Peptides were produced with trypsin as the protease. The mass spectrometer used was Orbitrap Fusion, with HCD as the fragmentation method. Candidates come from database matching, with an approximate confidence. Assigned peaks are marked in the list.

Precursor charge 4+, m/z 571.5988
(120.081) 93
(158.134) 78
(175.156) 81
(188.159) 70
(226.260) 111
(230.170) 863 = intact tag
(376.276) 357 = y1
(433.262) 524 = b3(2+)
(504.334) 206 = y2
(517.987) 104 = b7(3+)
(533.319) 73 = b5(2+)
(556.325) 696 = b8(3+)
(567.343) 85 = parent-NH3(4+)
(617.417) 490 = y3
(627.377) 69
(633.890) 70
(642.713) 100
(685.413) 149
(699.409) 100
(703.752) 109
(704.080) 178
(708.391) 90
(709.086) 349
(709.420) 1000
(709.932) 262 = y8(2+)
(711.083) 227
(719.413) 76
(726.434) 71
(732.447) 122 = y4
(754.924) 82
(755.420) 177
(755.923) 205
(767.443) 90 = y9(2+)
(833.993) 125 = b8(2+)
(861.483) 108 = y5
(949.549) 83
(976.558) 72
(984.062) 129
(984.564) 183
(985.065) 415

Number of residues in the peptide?
11 residues long.

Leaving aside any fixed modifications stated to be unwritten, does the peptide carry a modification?
Yes, it is modified: a TMT 6/10/11-plex tag on the N-terminus, a TMT 6/10/11-plex tag on K2, a TMT 6/10/11-plex tag on K6 and a TMT 6/10/11-plex tag on K11.

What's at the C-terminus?
Lysine, i.e. K.

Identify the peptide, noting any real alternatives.
- (+229.16)-YK(+229.16)DSLK(+229.16)EDIQK(+229.16) (firm, 99%)